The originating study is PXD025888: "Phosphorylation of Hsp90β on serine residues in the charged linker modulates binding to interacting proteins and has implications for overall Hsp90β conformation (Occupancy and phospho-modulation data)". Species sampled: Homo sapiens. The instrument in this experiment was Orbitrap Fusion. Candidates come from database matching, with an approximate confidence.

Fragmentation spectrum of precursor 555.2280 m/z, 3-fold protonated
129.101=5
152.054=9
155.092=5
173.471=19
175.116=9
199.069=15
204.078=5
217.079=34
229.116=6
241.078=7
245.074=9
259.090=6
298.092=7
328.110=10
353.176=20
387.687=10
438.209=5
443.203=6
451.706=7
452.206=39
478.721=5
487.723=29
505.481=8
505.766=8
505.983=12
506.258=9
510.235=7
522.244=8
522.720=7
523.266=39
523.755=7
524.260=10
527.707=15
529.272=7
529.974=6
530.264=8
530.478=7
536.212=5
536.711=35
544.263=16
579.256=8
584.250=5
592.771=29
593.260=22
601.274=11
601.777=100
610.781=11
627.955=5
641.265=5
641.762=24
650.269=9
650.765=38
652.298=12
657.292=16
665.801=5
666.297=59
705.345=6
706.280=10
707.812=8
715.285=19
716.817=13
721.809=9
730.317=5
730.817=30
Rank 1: ER(+10)AR(+10)GDS(ph)EALDEES [0.99]
Modified residues: a heavy SILAC label on R2, a heavy SILAC label on R4 and phosphorylation on S7
Chemical formula: C48[13C]12H99N12[15N]8O32P
Theoretical neutral mass: 1662.6637 Da
Taxon: Homo sapiens
Stretches of unproven order: E1-D6, S7-A9, L10-D11, E13-S14
Interpreted peaks: b6 (705.345), b6++ (353.176), b9++ (536.711), b11++ (650.765), b12++ (715.285), y2-H2O (217.079), b7-H3PO4++ (387.687), b8-H3PO4++ (452.206), b9-H3PO4++ (487.723), b9-H2O++ (527.707), b10-H3PO4++ (544.263), b10-H2O++ (584.250), b11-H3PO4++ (601.777), b11-H2O++ (641.762), b12-H3PO4++ (666.297), b12-H2O++ (706.280), b13-H3PO4++ (730.817), int(LD) (229.116), int(EE-H2O) (241.078), int(DE) (245.074), int(EE) (259.090)